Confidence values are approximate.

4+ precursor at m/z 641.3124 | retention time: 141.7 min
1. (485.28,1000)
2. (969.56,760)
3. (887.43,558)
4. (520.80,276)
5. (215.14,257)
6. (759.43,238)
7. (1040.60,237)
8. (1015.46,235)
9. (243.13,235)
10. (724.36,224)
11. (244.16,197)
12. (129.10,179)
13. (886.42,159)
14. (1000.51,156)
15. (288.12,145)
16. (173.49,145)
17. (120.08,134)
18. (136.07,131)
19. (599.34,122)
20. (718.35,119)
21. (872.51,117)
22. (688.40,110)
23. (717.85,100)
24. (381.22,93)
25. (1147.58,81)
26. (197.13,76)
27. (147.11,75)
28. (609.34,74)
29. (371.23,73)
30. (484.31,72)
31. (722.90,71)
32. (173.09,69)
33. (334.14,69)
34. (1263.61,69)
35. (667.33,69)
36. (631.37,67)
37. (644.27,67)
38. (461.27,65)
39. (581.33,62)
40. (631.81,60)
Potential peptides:
* KIEIDN(+0.98)GDELTADFLYDEVHPK [strong, 90%]
Chemical formula: C114H172N26O41
Precursor mass error: +1.2 ppm
Matched intensity: 45%
Backbone bonds with an ion: 16 of 21
Taxon: Mus musculus
Stretches of unproven order: K1-E3, N6-D8, E18-V19
Assigned peaks: 120.08 imm F | 129.10 y1-H2O | 136.07 imm Y | 147.11 y1 | 244.16 y2 | 288.12 int. TAD | 334.14 int. ADF | 371.23 b3 | 381.22 y3 | 484.31 b4 | 581.33 b5-H2O | 599.34 b5 | 609.34 y5 | 631.81 y10²⁺ | 667.33 y11²⁺ | 717.85 y12²⁺ | 718.35 y12²⁺ isotope | 724.36 y6 | 886.42 b8 | 887.43 y7 | 1000.51 y8 | 1015.46 b9 | 1147.58 y9

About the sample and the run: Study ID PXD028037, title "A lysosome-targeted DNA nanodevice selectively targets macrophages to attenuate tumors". Source organism: Mus musculus. Protease: trypsin. The fragmentation method was HCD, and the measurements were made on Orbitrap Fusion Lumos.